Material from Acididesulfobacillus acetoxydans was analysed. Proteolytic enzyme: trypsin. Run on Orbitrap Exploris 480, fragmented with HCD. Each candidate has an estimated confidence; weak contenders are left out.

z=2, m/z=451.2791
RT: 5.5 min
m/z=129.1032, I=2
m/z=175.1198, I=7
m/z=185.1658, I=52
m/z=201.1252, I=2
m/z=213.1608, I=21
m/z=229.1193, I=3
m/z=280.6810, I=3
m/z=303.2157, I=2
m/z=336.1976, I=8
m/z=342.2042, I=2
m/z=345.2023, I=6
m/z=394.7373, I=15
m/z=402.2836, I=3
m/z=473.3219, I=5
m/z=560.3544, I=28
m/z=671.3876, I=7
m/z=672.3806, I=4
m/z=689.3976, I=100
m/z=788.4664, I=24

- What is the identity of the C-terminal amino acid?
  Arginine (R).

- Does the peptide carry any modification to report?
  No.

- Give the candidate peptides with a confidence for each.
  IVESAVKR 99%

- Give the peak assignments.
  - 689.3976: y(6)
- 185.1658: a(2)
- 560.3544: y(5)
- 788.4664: y(7)
- 213.1608: b(2)
- 394.7373: y(7) 2+
- 336.1976: y(6)-H2O 2+
- 175.1198: y(1)
- 671.3876: y(6)-H2O
- 345.2023: y(6) 2+
- 473.3219: y(4)
- 402.2836: y(3)
- 280.6810: y(5) 2+
- 229.1193: int. VE
- 342.2042: b(3)
- 201.1252: int. VE-CO
- 303.2157: y(2)

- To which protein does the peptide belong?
  Beta-ketoacyl-[acyl-carrier-protein] synthase III (fabH, A0A8S0X6P8), residues 259 to 266.

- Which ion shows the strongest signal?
  The peak at m/z 689.3976 is y(6): the last 6 residues (ESAVKR), charge 1+.

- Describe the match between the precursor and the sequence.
  The theoretical value, m/z 451.2769, yields a relative error of +4.9 ppm.

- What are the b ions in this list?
  b2 and b3.